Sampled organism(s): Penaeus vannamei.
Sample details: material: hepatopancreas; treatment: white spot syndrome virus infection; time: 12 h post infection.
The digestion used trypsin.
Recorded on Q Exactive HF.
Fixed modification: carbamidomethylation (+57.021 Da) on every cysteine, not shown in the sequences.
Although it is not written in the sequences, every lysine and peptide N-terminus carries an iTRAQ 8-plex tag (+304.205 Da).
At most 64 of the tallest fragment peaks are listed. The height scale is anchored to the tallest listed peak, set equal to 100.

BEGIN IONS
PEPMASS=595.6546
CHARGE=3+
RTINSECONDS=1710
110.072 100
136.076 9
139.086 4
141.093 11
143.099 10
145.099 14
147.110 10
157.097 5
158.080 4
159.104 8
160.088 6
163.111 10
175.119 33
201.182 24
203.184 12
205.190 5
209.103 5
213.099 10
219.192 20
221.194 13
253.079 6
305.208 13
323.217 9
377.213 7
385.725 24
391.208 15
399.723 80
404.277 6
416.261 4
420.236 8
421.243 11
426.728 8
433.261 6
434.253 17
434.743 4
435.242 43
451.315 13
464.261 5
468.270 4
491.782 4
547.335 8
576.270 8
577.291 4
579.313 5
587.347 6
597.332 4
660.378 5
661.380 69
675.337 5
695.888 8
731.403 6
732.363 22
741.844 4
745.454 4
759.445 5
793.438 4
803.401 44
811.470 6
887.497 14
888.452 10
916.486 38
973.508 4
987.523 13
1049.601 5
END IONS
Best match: EINHAIAGVGTNER - 0.99
Theoretical neutral mass: 1783.9484 Da | Matched intensity: 57% | Cleavages seen: 10 of 13 | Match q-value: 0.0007 | Species: Penaeus vannamei
Peak labels:
mz,ion
110.072,Imm-H
157.097,internal-GV
175.119,y1
209.103,internal-HA
391.208,b4-NH3²⁺
399.723,b4²⁺
426.728,b5-NH3²⁺
434.253,b1
435.242,b5²⁺
491.782,b6²⁺
547.335,b2
576.270,y5
661.380,b3
675.337,y6
732.363,y7
803.401,y8
916.486,y9
987.523,y10